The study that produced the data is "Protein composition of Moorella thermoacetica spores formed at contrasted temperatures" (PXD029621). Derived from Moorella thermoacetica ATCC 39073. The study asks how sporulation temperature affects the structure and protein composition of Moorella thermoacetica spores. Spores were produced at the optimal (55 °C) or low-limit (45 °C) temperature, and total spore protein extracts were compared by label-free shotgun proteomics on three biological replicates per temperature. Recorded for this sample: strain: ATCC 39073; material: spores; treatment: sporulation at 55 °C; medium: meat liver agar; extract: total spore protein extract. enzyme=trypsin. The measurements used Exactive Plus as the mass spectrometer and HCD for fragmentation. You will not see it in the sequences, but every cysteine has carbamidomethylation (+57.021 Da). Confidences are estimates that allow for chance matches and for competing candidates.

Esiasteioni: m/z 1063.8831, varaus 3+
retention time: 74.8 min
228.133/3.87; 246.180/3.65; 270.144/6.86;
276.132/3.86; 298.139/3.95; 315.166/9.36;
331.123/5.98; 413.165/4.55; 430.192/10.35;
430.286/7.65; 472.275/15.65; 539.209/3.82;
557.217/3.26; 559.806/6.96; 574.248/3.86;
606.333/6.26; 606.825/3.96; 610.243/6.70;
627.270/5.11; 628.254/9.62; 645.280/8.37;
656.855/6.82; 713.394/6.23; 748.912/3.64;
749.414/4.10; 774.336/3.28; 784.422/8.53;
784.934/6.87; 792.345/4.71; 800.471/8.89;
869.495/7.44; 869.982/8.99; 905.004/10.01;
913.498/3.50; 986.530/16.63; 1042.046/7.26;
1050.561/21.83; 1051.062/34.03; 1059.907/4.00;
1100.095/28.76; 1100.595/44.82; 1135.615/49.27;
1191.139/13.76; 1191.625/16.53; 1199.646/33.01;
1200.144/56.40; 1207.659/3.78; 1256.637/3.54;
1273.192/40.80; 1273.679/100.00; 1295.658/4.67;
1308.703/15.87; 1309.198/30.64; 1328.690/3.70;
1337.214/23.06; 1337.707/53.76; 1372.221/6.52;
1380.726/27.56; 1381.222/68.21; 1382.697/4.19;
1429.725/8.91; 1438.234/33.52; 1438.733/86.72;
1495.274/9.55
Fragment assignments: 430.286 -> y3 +VRR; 800.471 -> y7; 606.333 -> y11 2+; 656.855 -> y12 2+ +T; 713.394 -> y13 2+ +L; 748.912 -> y14 2+ +A; 784.422 -> y15 2+ +A; 869.495 -> y17 2+ +GI; 905.004 -> y18 2+ +A; 986.530 -> y19 2+ +Y; 1050.561 -> y20 2+ +Q; 1100.095 -> y21 2+ +V; 1135.615 -> y22 2+ +A; 1199.646 -> y23 2+ +Q; 1273.192 -> y24 2+ +F; 1308.703 -> y25 2+ +A; 1337.214 -> y26 2+ +G; 1380.726 -> y27 2+ +S; 1438.234 -> y28 2+ +D; 315.166 -> b3 +SNI; 430.192 -> b4 +D; 574.248 -> b6 +SG; 645.280 -> b7 +A; 792.345 -> b8 +F; 1295.658 -> y12-NH3; 1042.046 -> y20-NH3 2+; 1191.139 -> y23-NH3 2+; 1328.690 -> y26-NH3 2+; 1372.221 -> y27-NH3 2+; 1429.725 -> y28-NH3 2+; 298.139 -> b3-NH3; 413.165 -> b4-NH3; 557.217 -> b6-NH3; 627.270 -> b7-H2O; 628.254 -> b7-NH3; 774.336 -> b8-H2O; 228.133 -> int NI; 276.132 -> int FQ; 331.123 -> int DSGA; 749.414 -> y14 2+ M+1; 1051.062 -> y20 2+ M+1; 1100.595 -> y21 2+ M+1; 1200.144 -> y23 2+ M+1; 1309.198 -> y25 2+ M+1; 1337.707 -> y26 2+ M+1; 1381.222 -> y27 2+ M+1; 1438.733 -> y28 2+ M+1
Leading candidate: SNIDSGAFQAVQYAGIAALTGPQEGLAEVRR
P(correct): 98%
Alternative assignments: -
Formula: C138H221N41O46; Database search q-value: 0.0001; Measured neutral mass: 3188.627 Da; Stretches of unproven order: S1-I3, G15-I16, G21-E24, G25-E28, V29-R31